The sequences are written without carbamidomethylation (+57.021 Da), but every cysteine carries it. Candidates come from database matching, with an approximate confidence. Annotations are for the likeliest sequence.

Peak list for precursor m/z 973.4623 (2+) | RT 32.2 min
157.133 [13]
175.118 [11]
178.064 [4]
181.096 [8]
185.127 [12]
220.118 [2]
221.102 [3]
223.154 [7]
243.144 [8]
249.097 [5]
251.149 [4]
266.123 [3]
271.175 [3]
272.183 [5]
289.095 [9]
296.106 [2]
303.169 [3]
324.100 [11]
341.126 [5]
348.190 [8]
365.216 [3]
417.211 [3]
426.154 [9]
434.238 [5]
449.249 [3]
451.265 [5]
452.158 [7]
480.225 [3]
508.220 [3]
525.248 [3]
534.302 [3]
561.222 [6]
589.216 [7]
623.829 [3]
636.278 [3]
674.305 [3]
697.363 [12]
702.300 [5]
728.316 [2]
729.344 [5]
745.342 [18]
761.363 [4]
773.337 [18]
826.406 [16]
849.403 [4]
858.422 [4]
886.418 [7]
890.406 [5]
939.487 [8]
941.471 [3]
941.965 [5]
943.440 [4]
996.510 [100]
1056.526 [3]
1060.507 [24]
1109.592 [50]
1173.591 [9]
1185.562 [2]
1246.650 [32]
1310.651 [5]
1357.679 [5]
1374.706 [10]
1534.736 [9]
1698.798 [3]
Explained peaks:
ion	m/z
a(2)	157.133
y(1)	175.118
b(2)	185.127
y(2)-17	271.175
b(3)	348.190
internal CQH	426.154
y(3)-17	434.238
y(3)	451.265
internal YCQ	452.158
a(4)	480.225
b(4)	508.220
y(4)-64	534.302
internal YCQH	589.216
b(5)	636.278
y(5)-64	697.363
a(6)	745.342
y(5)	761.363
b(6)	773.337
y(6)-64	826.406
a(7)	858.422
b(7)	886.418
y(6)	890.406
y(7)-64	939.487
precursor-64(2+)	941.471
precursor-64(2+) iso1	941.965
b(8)	943.440
y(8)-64	996.510
b(9)	1056.526
y(8)	1060.507
y(9)-64	1109.592
y(9)	1173.591
b(10)	1185.562
y(10)-64	1246.650
y(10)	1310.651
y(11)-64	1374.706
y(12)-64	1534.736
Interpretation: AIYCQHIGIEYM[+15.9949]YIR (99%)
Modified residues: oxidation on M12
Precursor mass error: -6.5 ppm
Share of listed intensity explained: 78%
Bonds covered: 11 of 14
Source protein: oxoglutarate dehydrogenase (succinyl-transferring) (kgd, A5FKI2)
Protein's organism: Flavobacterium johnsoniae
Measured neutral mass: 1944.910 Da

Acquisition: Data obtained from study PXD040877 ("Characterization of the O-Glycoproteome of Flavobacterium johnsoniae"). The sample was sourced from Flavobacterium johnsoniae UW101. Sample conditions: strain: UW101; material: soluble fraction; extract: SDS-PAGE gel bands, trypsin digest. Enzymatic digestion was performed using trypsin. Mass spectrometer used: Orbitrap Fusion Lumos.